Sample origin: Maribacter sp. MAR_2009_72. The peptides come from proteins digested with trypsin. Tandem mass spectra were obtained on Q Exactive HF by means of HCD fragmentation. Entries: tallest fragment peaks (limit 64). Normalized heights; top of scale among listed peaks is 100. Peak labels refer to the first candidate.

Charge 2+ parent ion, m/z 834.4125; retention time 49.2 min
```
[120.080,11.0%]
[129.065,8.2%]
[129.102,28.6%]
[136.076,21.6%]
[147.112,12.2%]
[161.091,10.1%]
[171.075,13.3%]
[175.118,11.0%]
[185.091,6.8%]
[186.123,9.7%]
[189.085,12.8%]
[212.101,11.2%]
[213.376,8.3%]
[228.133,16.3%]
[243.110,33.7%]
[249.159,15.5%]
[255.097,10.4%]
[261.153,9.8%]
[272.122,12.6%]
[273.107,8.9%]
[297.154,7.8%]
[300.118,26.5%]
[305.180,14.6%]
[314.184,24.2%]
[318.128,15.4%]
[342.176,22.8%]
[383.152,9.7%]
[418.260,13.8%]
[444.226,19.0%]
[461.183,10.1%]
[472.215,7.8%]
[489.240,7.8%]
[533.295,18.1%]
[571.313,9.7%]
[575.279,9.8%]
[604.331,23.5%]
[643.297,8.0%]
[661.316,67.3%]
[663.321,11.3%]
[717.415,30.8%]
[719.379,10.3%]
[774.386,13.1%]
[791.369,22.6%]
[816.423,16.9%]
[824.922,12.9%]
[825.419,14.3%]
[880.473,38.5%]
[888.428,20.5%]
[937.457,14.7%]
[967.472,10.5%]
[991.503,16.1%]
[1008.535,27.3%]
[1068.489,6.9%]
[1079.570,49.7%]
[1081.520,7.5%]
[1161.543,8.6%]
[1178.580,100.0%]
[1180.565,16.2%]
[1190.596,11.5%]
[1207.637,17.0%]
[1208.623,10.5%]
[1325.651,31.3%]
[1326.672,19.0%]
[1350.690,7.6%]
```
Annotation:
y1-H2O+: 129.102
immonium Y: 136.076
y1+: 147.112
a2+: 161.091
b2-H2O+: 171.075
b2+: 189.085
b3-H2O+: 300.118
y3+: 305.180
b3+: 318.128
y4+: 418.260
b4+: 461.183
y5+: 533.295
y6+: 604.331
y7+: 717.415
precursor-H2O++: 825.419
y8+: 880.473
y9-NH3+: 991.503
y9+: 1008.535
y10+: 1079.570
y11-NH3+: 1190.596
y11+: 1207.637
y12+: 1350.690
Proposed sequence: TSEE[Methyl]QAQYLADLSAK (prob. 0.90)
Modifications: methylation on E4
Theoretical neutral mass: 1666.8050 Da
Error: +3.3 ppm
Bonds covered: 12 of 14
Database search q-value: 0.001
Residues the ladder does not order: T1-S2, S13-A14